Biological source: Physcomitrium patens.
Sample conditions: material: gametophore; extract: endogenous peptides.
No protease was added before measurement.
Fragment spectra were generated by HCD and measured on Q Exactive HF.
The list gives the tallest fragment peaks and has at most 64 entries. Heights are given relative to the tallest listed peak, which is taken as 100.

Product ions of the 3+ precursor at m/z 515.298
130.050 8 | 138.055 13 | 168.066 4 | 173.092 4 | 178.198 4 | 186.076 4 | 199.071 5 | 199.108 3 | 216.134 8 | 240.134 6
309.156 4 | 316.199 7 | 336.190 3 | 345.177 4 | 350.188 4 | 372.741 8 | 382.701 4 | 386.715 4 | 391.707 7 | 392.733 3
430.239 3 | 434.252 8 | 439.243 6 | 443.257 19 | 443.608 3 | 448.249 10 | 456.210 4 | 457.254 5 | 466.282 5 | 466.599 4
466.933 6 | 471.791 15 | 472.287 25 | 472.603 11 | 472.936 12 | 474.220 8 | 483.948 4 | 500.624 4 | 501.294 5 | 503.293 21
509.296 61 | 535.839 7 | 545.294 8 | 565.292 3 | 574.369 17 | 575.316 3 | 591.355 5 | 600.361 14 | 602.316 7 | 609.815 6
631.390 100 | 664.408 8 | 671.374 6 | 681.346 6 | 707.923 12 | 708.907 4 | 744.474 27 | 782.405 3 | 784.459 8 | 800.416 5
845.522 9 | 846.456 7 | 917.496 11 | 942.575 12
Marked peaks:
b1	130.050
b3(2+)	173.092
b2-18	199.071
internal PT	199.108
internal SK	216.134
y6(2+)	316.199
b3	345.177
b6(2+)	350.188
y7(2+)	372.741
b7-18(2+)	391.707
b8-18(2+)	448.249
b4-18	456.210
b8(2+)	457.254
y9(2+)	471.791
y13(3+)	472.287
b4	474.220
prec-18(3+)	509.296
y10(2+)	535.839
y5	574.369
y11-18(2+)	591.355
y11(2+)	600.361
b5	602.316
y6	631.390
y12(2+)	664.408
y13(2+)	707.923
y7	744.474
b7-18	782.405
b7	800.416
y8	845.522
y9	942.575
Rank 1: [Acetyl]-SSKEKPTLGGTRIK
How sure: 99%
Matched intensity: 65%